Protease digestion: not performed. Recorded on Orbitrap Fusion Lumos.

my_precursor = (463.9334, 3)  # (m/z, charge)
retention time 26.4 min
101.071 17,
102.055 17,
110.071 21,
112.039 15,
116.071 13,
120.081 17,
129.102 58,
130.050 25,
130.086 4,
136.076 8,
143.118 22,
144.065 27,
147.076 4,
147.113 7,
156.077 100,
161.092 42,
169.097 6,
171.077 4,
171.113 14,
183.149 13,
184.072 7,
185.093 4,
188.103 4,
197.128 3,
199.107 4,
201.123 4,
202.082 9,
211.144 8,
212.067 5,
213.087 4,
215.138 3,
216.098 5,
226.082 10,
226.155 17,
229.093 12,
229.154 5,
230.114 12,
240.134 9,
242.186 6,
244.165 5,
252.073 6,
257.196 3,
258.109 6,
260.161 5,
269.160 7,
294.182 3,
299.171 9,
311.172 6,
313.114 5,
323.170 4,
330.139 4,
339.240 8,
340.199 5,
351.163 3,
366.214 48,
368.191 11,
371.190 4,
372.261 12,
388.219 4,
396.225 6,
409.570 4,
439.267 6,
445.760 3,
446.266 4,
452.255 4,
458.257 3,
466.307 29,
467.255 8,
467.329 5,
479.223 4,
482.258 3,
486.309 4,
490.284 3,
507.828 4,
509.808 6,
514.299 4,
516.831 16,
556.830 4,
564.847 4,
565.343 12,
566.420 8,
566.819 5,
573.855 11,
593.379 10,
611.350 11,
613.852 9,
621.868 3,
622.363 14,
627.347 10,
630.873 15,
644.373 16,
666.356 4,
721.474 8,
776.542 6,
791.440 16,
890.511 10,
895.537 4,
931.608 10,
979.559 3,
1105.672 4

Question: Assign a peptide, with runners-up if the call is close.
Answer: [+42.0106]-SNNTPLKKVPIH
ID confidence: 99%

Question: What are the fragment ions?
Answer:
- a1, 102.055
- imm(H), 110.071
- b1, 130.050
- y1, 156.077
- a2, 216.098
- b2-H2O, 226.082
- y2, 269.160
- a3, 330.139
- internal PLK, 339.240
- y3, 366.214
- precursor-NH3+++, 458.257
- y8++, 466.307
- y9-H2O++, 507.828
- y9++, 516.831
- y10-H2O++, 564.847
- y10-NH3++, 565.343
- y10++, 573.855
- y5, 593.379
- y11-H2O++, 621.868
- y11-NH3++, 622.363
- y11++, 630.873
- y6, 721.474
- y8, 931.608

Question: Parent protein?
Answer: dihydropyrimidinase (LOC103509550, A0A1S3D1S6), residues 2 to 13.

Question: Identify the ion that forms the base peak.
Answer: m/z 156.077 is y1: the last residue (H), charge 1+.